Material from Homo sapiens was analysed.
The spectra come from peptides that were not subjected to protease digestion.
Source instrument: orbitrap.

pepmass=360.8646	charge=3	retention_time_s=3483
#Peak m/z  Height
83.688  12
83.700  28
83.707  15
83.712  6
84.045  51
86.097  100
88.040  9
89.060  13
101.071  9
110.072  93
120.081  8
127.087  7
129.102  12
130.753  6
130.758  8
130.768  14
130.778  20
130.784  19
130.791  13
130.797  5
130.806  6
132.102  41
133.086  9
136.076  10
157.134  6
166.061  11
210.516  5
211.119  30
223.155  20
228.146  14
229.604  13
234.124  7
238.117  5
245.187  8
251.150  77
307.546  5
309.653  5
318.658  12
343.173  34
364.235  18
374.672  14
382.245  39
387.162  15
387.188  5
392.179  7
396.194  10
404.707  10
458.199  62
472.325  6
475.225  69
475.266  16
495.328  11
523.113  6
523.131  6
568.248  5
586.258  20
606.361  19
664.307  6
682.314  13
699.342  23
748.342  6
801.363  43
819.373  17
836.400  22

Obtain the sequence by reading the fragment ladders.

Taking the precursor at m/z 360.8646 with its charge of 3+, we get a neutral mass of 1079.572 Da.

Take water plus a proton (19.018) as the start and read the y series from the C-terminus:
y1 132.102: +113.084 = L/I
y2 245.187: +113.085 = L/I
y3 382.245: +137.058 = H
y4 495.328: +113.083 = L/I
The whole peptide (MH+) lies 585.25 above the last y ion, matching unidentified residues

Take a proton (1.007) as the start and read the b series from the N-terminus:
b2 228.146: +227.139 = a gap (could be A + R, or L/I + N, or Q + V, in either order)
b3 343.173: +115.027 = D
b4 458.199: +115.026 = D
b5 586.258: +128.059 = Q
b6 699.342: +113.084 = L/I
b7 836.400: +137.058 = H
Final b -> MH+ less water: 226.17 = a mass that would fit L/I + L/I

Partial sequence: {227.139}DDQLHLL. Any L could be I.

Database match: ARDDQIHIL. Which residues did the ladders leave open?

AR weighs 227.138, for the gap of 227.139.
The whole peptide comes to 1079.572 Da, against 1079.572 measured.

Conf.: 0.99
Peak assignments: 84.045 [immonium Q-NH3], 86.097 [immonium L/I], 88.040 [immonium D], 101.071 [immonium Q], 110.072 [immonium H], 132.102 [y1], 211.119 [b2-NH3], 223.155 [internal IH-CO], 228.146 [b2], 229.604 [b4 2+], 245.187 [y2], 251.150 [internal IH], 343.173 [b3], 364.235 [y3-H2O], 382.245 [y3], 387.162 [internal RDD], 458.199 [b4], 495.328 [y4], 568.248 [b5-H2O], 586.258 [b5], 606.361 [y5-NH3], 682.314 [b6-NH3], 699.342 [b6], 819.373 [b7-NH3], 836.400 [b7]